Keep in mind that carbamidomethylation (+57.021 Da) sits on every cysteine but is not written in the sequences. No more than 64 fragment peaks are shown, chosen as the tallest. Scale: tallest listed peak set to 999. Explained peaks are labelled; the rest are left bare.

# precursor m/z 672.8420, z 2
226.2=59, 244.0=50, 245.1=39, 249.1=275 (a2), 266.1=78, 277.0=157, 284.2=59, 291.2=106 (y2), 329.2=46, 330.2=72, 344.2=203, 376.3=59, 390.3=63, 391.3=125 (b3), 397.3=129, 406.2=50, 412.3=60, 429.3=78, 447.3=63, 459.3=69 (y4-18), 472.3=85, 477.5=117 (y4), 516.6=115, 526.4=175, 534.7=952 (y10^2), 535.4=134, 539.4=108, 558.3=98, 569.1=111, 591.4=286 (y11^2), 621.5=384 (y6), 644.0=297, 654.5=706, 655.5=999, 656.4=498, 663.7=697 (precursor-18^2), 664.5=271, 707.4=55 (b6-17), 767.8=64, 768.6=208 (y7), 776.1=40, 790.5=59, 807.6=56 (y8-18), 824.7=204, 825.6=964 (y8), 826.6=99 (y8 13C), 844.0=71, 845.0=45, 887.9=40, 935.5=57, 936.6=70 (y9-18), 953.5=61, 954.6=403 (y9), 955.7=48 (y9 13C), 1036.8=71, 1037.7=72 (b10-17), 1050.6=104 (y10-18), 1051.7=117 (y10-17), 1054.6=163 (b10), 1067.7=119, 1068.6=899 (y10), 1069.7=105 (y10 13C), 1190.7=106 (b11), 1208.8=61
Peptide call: YLNEGFSGGEK[Label:13C(6)15N(2)]K[Label:13C(6)15N(2)]
Probability: 99%
Elemental formula: C47[13C]12H89N11[15N]4O20
Monoisotopic mass: 1343.6692 Da
Error: +0.2 ppm
Matched intensity: 53%
Bonds covered: 9 of 11
Protein's organism: Staphylococcus aureus
Order taken from the database: S7-G8, G9-E10

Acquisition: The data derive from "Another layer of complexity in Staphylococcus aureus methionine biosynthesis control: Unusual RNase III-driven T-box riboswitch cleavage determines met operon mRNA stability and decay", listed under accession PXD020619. Source species: Staphylococcus aureus subsp. aureus str. Newman. Experimental condition: strain: Newman; material: cells; medium: chemically defined medium without methionine; treatment: methionine addition after methionine deprivation; dose: 10 mM methionine. The digesting enzyme was trypsin. The fragment scans are low resolution (about ±0.5 m/z).